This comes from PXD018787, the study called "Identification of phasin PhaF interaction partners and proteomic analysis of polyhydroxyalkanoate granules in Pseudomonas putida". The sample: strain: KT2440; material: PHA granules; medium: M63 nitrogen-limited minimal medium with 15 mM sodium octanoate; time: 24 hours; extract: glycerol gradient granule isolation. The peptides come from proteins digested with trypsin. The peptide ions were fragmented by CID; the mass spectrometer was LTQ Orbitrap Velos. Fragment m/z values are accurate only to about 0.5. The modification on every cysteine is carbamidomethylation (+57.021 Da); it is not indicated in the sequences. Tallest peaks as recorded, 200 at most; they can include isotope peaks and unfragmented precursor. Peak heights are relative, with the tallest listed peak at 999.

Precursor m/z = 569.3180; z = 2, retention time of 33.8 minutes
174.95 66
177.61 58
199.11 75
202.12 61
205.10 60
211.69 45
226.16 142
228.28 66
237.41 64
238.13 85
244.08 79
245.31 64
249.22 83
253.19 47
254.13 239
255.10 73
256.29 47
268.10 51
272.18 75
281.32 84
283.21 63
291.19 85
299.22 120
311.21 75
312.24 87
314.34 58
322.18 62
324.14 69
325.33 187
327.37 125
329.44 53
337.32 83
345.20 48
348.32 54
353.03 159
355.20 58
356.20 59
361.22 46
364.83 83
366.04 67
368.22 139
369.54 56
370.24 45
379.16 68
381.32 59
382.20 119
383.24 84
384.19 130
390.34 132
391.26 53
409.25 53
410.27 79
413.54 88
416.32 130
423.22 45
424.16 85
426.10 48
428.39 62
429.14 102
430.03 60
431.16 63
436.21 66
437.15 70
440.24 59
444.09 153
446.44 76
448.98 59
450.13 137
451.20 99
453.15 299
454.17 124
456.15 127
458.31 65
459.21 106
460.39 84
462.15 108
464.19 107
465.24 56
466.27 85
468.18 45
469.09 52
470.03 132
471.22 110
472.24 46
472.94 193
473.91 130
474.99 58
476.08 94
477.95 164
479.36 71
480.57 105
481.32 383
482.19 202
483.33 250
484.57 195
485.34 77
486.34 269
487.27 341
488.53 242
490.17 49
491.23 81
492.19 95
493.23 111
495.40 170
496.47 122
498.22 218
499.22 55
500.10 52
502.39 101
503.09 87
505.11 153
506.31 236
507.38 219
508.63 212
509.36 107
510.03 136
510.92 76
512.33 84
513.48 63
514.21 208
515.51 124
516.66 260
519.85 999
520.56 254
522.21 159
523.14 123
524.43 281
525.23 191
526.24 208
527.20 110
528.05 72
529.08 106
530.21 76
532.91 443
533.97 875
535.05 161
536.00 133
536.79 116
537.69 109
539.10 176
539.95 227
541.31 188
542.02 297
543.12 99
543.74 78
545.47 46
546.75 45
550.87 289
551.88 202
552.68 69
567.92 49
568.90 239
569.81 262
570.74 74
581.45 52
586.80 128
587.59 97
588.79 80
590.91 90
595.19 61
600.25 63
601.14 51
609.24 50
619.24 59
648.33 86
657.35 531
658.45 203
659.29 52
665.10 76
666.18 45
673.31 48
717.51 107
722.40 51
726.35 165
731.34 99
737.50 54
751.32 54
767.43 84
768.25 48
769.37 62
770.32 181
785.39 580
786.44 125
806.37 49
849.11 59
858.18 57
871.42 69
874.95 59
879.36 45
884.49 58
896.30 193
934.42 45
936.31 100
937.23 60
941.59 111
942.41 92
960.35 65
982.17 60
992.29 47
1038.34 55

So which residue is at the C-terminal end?
Arginine, written R.

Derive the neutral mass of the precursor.
In daltons, 1136.621, from (m/z − 1.00728) × 2.

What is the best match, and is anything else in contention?
VPGVQVAPTGGR
Match probability: 99%

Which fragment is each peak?
ion	m/z
a3	226.16
b3	254.13
b5-17	464.19
b5	481.32
y5	487.27
y11^2	519.85
y6-17	541.31
y7	657.35
y7 iso1	658.45
y8-18	767.43
y8-18 iso1	768.25
y8	785.39
y8 iso1	786.44
y9	884.49
y10	941.59

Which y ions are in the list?
y5, y7, y8, y9, y10 and y11.

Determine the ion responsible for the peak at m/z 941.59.
What appears at m/z 941.59 is y10, namely the last 10 residues (GVQVAPTGGR), charge 1+.

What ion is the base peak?
m/z 519.85 = y11^2; the last 11 residues (PGVQVAPTGGR), charge 2+.

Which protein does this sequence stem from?
TonB-dependent receptor, B12 family (PP_0525, Q88QG8), residues 99 to 110.